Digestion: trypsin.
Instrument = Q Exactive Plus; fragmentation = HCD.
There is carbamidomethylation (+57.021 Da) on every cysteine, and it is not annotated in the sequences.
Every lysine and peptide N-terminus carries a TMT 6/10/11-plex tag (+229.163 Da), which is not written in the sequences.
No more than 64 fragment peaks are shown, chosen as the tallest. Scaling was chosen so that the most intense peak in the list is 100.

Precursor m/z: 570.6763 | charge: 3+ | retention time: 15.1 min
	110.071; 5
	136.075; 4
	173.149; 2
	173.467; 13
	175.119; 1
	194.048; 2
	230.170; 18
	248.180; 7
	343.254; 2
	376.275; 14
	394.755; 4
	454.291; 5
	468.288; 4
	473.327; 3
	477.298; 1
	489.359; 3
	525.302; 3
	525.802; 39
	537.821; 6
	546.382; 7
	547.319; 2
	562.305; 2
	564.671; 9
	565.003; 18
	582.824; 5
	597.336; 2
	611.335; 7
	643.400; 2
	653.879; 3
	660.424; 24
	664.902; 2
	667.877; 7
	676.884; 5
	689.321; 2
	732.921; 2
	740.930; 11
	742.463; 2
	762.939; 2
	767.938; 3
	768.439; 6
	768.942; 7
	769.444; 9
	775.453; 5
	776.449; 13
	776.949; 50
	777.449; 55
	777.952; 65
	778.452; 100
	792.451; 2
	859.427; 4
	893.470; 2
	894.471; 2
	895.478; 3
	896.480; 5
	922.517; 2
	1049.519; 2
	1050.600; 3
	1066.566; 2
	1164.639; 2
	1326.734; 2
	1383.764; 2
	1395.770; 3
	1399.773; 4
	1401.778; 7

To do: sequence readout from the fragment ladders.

Since the precursor at m/z 570.6763 has charge 3+, its neutral mass is 1709.007 Da.

With water plus a proton (19.018) as the starting point, the y ladder from the C-terminus reads:
y1 376.275: +357.257 = K(+229.16)
y2 489.359: +113.084 = L/I
y3 546.382: +57.023 = G
y4 660.424: +114.042 = N
y5 775.453: +115.029 = D
y6 922.517: +147.064 = F
y8 1066.566: +144.049 = a gap, perhaps G + S
Gap between the last y ion and the whole peptide (MH+): 643.45 = a gap, perhaps G + K(+229.16), after taking off the terminal +229.16

b ladder from the N-terminus, baseline proton = 1.007:
b? 1050.600: +1049.593 = a gap, left open
b? 1164.639: +114.039 = N
From: last b ion; to: whole peptide (MH+ - H2O); difference: 527.36 = a gap, left open

These singly charged ions give only part of the sequence: <gap 643.45><gap 144.049>FDNGLK. Mass does not tell L from I, so L stands for either.

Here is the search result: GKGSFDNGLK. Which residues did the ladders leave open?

(tmt)-GK(tmt) weighs 643.442, for the gap of 643.45.
GS weighs 144.053, for the gap of 144.049.
The peptide's calculated mass is 1709.008 Da.

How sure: secure, 99%
Ion assignments: 230.170 cleaved tag, 376.275 y1, 394.755 b4(2+), 468.288 b5(2+), 489.359 y2, 525.802 b6(2+), 546.382 y3, 564.671 precursor-H2O(3+), 565.003 precursor-NH3(3+), 582.824 b7(2+), 611.335 b8(2+), 643.400 y4-NH3, 660.424 y4, 667.877 b9(2+), 775.453 y5, 922.517 y6, 1050.600 b6, 1066.566 y8, 1164.639 b7